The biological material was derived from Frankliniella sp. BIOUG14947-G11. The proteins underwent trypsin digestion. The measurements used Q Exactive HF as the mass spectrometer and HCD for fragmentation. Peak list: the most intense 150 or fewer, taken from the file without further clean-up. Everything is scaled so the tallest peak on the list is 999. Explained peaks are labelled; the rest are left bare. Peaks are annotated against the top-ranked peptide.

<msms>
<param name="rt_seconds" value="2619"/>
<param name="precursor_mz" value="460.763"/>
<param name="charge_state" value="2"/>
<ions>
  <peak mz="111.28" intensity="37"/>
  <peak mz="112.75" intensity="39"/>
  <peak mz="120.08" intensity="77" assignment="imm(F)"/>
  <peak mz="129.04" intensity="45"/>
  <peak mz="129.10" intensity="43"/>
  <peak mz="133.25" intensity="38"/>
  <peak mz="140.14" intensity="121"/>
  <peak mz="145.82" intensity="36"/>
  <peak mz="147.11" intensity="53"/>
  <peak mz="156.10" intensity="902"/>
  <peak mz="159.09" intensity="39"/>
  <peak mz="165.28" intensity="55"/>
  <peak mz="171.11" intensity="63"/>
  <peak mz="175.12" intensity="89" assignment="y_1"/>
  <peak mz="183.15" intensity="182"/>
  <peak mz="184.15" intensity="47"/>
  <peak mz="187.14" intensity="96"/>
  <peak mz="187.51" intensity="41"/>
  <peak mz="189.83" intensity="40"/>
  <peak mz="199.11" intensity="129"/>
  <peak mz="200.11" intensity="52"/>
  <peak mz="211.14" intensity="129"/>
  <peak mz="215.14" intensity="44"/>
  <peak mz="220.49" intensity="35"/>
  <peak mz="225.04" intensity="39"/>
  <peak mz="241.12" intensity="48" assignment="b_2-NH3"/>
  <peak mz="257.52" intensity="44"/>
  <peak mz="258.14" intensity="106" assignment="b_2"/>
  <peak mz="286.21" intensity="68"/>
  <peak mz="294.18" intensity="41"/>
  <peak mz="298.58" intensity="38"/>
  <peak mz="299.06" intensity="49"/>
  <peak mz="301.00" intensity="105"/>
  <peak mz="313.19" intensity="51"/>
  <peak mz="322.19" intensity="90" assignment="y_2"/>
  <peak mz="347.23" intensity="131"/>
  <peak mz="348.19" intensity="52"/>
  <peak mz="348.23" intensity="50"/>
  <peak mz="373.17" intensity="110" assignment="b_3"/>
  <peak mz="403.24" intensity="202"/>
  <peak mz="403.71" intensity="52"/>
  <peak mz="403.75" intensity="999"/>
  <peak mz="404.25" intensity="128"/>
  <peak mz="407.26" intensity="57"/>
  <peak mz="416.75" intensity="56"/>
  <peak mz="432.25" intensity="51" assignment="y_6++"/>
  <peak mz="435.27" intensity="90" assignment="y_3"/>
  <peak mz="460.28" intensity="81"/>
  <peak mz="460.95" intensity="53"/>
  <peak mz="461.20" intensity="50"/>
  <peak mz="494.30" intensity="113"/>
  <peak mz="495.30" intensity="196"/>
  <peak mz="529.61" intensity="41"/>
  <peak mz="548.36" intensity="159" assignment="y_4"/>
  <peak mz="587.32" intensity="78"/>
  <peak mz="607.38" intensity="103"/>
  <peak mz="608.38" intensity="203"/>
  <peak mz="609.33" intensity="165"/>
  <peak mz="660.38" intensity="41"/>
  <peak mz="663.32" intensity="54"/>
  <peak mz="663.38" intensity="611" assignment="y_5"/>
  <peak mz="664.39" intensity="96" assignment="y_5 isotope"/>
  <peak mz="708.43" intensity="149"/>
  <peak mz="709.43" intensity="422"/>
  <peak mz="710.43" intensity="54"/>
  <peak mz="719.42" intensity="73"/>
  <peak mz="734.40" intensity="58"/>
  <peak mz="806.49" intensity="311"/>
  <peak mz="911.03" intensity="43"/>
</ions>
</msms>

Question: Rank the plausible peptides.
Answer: GK(+72.02)DLIFR
How sure: probable, 90%

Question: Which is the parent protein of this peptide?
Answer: Carnitine O-palmitoyltransferase 2, mitochondrial isoform X1 (LOC113207810, A0A6J1SH28, Frankliniella occidentalis), residues 230 to 236.